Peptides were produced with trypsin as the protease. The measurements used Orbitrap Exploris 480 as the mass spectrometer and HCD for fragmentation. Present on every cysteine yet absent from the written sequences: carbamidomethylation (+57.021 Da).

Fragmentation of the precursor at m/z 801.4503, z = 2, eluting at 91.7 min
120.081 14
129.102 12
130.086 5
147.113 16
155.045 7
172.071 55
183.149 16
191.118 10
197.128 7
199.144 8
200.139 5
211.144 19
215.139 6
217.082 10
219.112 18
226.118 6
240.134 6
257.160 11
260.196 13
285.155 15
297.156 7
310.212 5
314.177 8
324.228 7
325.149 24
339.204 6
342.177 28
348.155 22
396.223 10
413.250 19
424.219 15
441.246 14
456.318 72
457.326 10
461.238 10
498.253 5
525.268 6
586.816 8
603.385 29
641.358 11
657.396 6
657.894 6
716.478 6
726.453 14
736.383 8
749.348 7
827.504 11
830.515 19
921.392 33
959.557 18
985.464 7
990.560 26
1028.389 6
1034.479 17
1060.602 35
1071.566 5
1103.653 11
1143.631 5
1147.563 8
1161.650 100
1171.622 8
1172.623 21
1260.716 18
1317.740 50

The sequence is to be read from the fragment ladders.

The 2+ precursor at m/z 801.4503 corresponds to a neutral mass of 1600.886 Da.

From the C-terminus, the y series, with water plus one proton (19.018) as its origin:
y1 147.113: +128.095 = K
y2 260.196: +113.083 = L/I
y4 456.318: +196.122 = a mass that would fit P + V
y5 603.385: +147.067 = F
y7 830.515: +227.130 = a mass that would fit A + R, or L/I + N, or Q + V
y8 959.557: +129.042 = E
y9 1060.602: +101.045 = T
y10 1161.650: +101.048 = T
y11 1260.716: +99.066 = V
y12 1317.740: +57.024 = G
Spacing between the final y ion and MH+: 284.15 = a mass that would fit Q + R

b-ion series, N-terminus onward, starting at 1.007 (a proton):
b2 172.071: +171.064 = a mass that would fit G + N
b3 285.155: +113.084 = L/I
b4 342.177: +57.022 = G
b5 441.246: +99.069 = V

These singly charged ions give only part of the sequence: {171.064}LGVTTE{227.130}F{196.122}LK. L is written for L/I.

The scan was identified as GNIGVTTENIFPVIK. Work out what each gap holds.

171.064: GN, 171.064 by calculation
227.130: NI, 227.127 by calculation
196.122: PV, 196.121 by calculation
Whole peptide: calculated 1600.882 Da, measured 1600.886.

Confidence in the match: 99%
Assigned peaks:
| m/z | ion |
|---|---|
| 120.081 | imm(F) |
| 129.102 | y_1-H2O |
| 130.086 | y_1-NH3 |
| 147.113 | y_1 |
| 155.045 | b_2-NH3 |
| 172.071 | b_2 |
| 197.128 | PV internal |
| 257.160 | a_3 |
| 260.196 | y_2 |
| 285.155 | b_3 |
| 310.212 | PVI internal |
| 325.149 | b_4-NH3 |
| 342.177 | b_4 |
| 413.250 | a_5 |
| 424.219 | b_5-NH3 |
| 441.246 | b_5 |
| 456.318 | y_4 |
| 525.268 | b_6-NH3 |
| 603.385 | y_5 |
| 830.515 | y_7 |
| 959.557 | y_8 |
| 1060.602 | y_9 |
| 1143.631 | y_10-H2O |
| 1161.650 | y_10 |
| 1260.716 | y_11 |
| 1317.740 | y_12 |
Probably co-isolated: SEAPLIYTPLLANAK/2 at m/z 800.95, with b_2 217.082, b_5 498.253, y_7 726.453, y_8 827.504, y_9 990.560